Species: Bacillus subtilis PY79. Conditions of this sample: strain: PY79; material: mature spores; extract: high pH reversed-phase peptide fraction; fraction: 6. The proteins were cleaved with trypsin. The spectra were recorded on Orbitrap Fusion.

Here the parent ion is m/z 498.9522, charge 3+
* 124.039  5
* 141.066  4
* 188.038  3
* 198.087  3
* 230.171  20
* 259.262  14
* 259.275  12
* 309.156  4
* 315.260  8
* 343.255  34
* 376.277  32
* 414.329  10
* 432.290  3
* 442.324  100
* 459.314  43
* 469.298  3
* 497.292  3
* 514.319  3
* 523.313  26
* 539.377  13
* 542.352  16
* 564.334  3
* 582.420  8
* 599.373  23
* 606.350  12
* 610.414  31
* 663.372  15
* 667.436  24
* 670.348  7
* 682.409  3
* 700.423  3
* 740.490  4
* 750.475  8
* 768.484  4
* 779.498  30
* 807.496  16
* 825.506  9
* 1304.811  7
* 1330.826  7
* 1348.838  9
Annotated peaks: 376.277 = y1 +K(tmt), 523.313 = y2 +M(ox), 670.348 = y3 +M(ox), 343.255 = b1 +(tmt)-L, 442.324 = b2 +V, 539.377 = b3 +P, 610.414 = b4 +A, 667.436 = b5 +G, 768.484 = b6 +T, 825.506 = b7 +G, 459.314 = y2-64, 606.350 = y3-64, 663.372 = y4-64, 750.475 = b6-18, 807.496 = b7-18, 315.260 = a1, 414.329 = a2, 582.420 = a4, 740.490 = a6, 230.171 = cleaved tag
Peptide candidates:
1. (tmt)-LVPAGTGM(ox)M(ox)K(tmt) (prob. 0.99)
PTMs: a TMT 6/10/11-plex tag on the N-terminus, oxidation on M8, oxidation on M9 and a TMT 6/10/11-plex tag on K10
Chemical formula: C59[13C]8H117N13[15N]2O18S2
Precursor error: -0.3 ppm
Explained intensity: 73%
Bond coverage: 9 of 9
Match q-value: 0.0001
Protein match: DNA-directed RNA polymerase subunit beta' (rpoC, P37871)
Order not shown by the fragments: none